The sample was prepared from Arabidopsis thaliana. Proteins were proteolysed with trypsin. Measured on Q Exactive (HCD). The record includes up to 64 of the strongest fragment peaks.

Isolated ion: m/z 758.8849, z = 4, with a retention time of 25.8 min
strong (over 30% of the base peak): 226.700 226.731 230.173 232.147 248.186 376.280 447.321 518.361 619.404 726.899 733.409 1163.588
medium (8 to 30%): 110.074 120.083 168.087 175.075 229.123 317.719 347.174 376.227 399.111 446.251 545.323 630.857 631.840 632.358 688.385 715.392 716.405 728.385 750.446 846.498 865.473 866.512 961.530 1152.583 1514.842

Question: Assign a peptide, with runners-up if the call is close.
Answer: [TMT6plex]-TDVSTLDSDVSSSSNGVSEADMTAAK[TMT6plex]
Probability correct: 99%

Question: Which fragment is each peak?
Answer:
intact tag: 230.173
y(1): 376.280
y(2): 447.321
b(9): 1163.588
y(3): 518.361
b(5): 733.409
y(4): 619.404
b(5)-H2O: 715.392
b(7): 961.530
b(3): 545.323
b(4): 632.358
y(5): 750.446
y(9): 1152.583
y(6): 865.473
internal LD: 229.123
b(6): 846.498
b(2): 446.251
internal SS: 175.075
b(5)-H2O isotope: 716.405

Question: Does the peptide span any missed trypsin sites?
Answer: Missed sites: 0.

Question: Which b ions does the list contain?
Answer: b2, b3, b4, b5, b6, b7 and b9.

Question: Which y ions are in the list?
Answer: y1, y2, y3, y4, y5, y6 and y9.